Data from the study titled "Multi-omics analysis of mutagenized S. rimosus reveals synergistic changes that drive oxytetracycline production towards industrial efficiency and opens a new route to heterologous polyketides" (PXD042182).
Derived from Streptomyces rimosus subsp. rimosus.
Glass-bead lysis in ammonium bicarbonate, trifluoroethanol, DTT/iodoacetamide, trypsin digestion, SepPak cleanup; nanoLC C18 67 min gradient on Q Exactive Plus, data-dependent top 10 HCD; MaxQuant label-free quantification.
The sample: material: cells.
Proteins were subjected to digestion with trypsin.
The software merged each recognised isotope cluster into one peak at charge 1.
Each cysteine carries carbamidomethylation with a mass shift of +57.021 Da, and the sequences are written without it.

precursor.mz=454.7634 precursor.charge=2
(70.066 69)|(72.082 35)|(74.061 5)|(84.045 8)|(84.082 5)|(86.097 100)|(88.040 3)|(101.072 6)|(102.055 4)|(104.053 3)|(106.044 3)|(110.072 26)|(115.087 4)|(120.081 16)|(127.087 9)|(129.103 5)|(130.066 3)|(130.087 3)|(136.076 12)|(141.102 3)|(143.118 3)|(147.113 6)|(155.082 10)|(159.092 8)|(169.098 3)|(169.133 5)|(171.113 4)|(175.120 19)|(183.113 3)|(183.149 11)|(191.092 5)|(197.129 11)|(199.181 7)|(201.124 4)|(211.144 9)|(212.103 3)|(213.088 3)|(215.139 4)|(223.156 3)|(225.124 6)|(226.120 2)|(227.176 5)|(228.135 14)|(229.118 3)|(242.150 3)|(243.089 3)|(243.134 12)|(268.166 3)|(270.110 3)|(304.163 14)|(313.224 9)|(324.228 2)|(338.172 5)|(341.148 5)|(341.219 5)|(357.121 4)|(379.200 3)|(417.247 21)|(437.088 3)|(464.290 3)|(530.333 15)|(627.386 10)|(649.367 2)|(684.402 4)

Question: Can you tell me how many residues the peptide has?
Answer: Length: 8 residues.

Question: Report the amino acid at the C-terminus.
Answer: Arginine (R)

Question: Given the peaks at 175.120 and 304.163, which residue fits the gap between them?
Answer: Between the peaks lies a gap of 129.043, matching glutamate (E), for which the residue mass is 129.043.

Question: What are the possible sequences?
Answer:
1. [Gln->pyro-Glu]-QLGPLLER (confident)

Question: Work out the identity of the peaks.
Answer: L/I immonium (86.097); P immonium (70.066); y3 (417.247); y1 (175.120); y4 (530.333); y2 (304.163); internal-LE (243.134); a2 (197.129); internal-PL-CO (183.149); internal-GP (155.082); y5 (627.386); internal-GP-CO (127.087); internal-PL (211.144); a1 (84.045); internal-LL-CO (199.181); b2 (225.124); Q immonium (101.072); internal-LL (227.176); internal-LG (171.113); E immonium (102.055); internal-LE-CO (215.139); y6 (684.402); internal-LGP (268.166); internal-LG-CO (143.118); b4 (379.200); internal-PLL (324.228)

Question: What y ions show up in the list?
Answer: y1, y2, y3, y4, y5 and y6.

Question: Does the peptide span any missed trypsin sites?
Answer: It has none.